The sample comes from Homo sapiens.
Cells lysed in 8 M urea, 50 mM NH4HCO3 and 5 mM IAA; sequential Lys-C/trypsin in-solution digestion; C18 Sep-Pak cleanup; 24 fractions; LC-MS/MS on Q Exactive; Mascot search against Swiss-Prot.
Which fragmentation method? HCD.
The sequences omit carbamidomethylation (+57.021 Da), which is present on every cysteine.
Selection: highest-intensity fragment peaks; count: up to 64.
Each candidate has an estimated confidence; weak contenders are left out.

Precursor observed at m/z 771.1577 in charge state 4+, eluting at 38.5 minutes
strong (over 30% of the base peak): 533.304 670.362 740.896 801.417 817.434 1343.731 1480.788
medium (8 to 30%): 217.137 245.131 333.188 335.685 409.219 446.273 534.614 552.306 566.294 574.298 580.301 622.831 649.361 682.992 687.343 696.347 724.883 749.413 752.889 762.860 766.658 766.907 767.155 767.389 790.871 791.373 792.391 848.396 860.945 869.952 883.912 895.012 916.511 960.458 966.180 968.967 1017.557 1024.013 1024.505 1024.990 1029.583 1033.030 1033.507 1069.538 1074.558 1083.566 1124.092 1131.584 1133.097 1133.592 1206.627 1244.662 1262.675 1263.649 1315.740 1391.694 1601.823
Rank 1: SVQSSERPLFLVHPIEGSTTVFHSLASR
ID confidence: 90%
PTMs: none
Molecular formula: C137H217N39O42
Monoisotopic mass: 3080.6043 Da
Precursor error: -0.9 ppm
Matched intensity: 69%
Protein: Fatty acid synthase (FASN, P49327)
Position in protein: 2236-2263
Taxon: Homo sapiens
Order not shown by the fragments: S1-F10, E16-T19, A26-R28
Assigned peaks: 333.188 is y3+ | 335.685 is y6++ | 409.219 is y7++ | 446.273 is y4+ | 533.304 is y5+ | 534.614 is y15+++ | 566.294 is b10++ | 580.301 is y16+++ | 622.831 is b11++ | 670.362 is y6+ | 687.343 is y13-H2O++ | 696.347 is y13++ | 740.896 is b13++ | 752.889 is y14++ | 766.658 is parent-H2O++++ | 766.907 is parent-NH3++++ | 767.155 is parent-NH3++++ isotope | 801.417 is y15++ | 817.434 is y7+ | 860.945 is y16-H2O++ | 869.952 is y16++ | 916.511 is y8+ | 1017.557 is y9+ | 1033.030 is b19++ | 1074.558 is b20-H2O++ | 1083.566 is b20++ | 1124.092 is b21-H2O++ | 1131.584 is b10+ | 1133.097 is b21++ | 1133.592 is b21++ isotope | 1206.627 is b22++ | 1244.662 is b11+ | 1315.740 is a12+ | 1343.731 is b12+ | 1391.694 is y13+ | 1480.788 is b13+ | 1601.823 is y15+